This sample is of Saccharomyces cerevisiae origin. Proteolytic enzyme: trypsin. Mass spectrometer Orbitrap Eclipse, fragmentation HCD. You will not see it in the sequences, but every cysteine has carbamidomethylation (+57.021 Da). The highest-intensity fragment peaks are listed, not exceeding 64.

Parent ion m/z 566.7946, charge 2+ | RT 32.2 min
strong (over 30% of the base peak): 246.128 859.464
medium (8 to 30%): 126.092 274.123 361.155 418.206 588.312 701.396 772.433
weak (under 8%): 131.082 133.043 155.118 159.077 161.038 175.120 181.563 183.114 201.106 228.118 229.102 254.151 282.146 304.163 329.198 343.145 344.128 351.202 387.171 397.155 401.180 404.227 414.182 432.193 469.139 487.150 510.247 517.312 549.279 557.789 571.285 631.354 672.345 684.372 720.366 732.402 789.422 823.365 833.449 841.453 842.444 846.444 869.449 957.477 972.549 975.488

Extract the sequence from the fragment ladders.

Precursor at m/z 566.7946 and 2+, hence neutral mass 1131.575 Da.

y series, read from the C-terminus, starting from water plus a proton (19.018):
y1 175.120: +156.102 = R
y2 304.163: +129.043 = E
y3 418.206: +114.043 = N
y? 588.312: +170.106 = perhaps A + V, or G + L/I (order unknown)
y? 701.396: +113.084 = L/I
y? 772.433: +71.037 = A
y? 859.464: +87.031 = S
y? 972.549: +113.085 = L/I
Remainder from the last y ion to MH+: 160.03 = C(+57.02)

b series, read from the N-terminus, beginning at a proton (1.007):
b2 274.123: +273.116 = perhaps C(+57.02) + L/I, or S + W (order unknown)
b3 361.155: +87.032 = S
b4 432.193: +71.038 = A

That gives CLSAL{170.106}NER; these steps do not settle the rest. Any L could be I.

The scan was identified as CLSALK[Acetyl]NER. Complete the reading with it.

The gap of 170.106 is K[Acetyl], calculated 170.106.
Calculated mass 1131.571 Da; observed 1131.575 Da.

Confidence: secure
Annotation: y7 (859.46), a2 (246.13), y6 (772.43), y5 (701.40), y4 (588.31), b2 (274.12), imm(K(ac)-NH3) (126.09), b3 (361.16), y3 (418.21), a1 (133.04), y1 (175.12), y8 (972.55), b3-H2O (343.15), prec-H2O++ (557.79), int SA-CO (131.08), int SA (159.08), b4-H2O (414.18), y7-NH3 (842.44), y7-H2O (841.45), y2 (304.16), b4 (432.19), y5++ (351.20), y3-NH3 (401.18), y4-NH3 (571.29), y5-NH3 (684.37)